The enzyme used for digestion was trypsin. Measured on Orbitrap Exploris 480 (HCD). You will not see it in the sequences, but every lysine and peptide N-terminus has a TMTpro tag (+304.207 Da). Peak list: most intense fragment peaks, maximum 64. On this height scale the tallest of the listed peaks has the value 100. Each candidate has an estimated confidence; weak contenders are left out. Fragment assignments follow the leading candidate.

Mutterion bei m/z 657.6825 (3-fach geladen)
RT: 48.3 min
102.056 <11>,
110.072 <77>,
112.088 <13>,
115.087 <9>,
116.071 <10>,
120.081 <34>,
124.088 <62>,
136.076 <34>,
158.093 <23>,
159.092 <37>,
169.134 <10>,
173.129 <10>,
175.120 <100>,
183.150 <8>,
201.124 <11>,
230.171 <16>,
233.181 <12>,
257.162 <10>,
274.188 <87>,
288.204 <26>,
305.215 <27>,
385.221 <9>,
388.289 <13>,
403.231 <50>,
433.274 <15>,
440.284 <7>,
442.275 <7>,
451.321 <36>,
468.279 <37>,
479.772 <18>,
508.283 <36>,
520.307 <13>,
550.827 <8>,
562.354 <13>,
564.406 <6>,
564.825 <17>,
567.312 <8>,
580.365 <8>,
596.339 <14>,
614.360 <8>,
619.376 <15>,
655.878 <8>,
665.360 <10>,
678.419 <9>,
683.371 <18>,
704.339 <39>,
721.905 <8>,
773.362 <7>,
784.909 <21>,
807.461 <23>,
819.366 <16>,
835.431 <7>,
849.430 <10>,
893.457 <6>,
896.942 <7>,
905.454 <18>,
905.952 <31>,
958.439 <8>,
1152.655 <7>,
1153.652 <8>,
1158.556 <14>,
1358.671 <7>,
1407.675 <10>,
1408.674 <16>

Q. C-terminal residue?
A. Arginine, i.e. R.

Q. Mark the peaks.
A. y1 = 175.120, y2 = 274.188, y3 = 403.231, y5 = 704.339, y6 = 819.366, b2 = 433.274, b3 = 596.339, b4 = 683.371, b11(2+) = 784.909, b12(2+) = 849.430, y1-NH3 = 158.093, y2-NH3 = 257.162, y3-H2O = 385.221, y7-NH3 = 958.439, y9-NH3 = 1158.556, y11-NH3 = 1358.671, b4-H2O = 665.360, int(SL-CO) = 173.129, int(SL) = 201.124, imm(E) = 102.056, imm(R-NH3) = 112.088, imm(Y) = 136.076, imm(W) = 159.092, tag ion = 305.215

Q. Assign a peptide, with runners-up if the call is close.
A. GAYSLSIRDWDEVR
Match probability: 99%

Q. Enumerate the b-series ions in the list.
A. b2, b3, b4, b11 and b12.

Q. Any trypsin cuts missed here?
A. Cleavage did not occur after R8; the total is 1.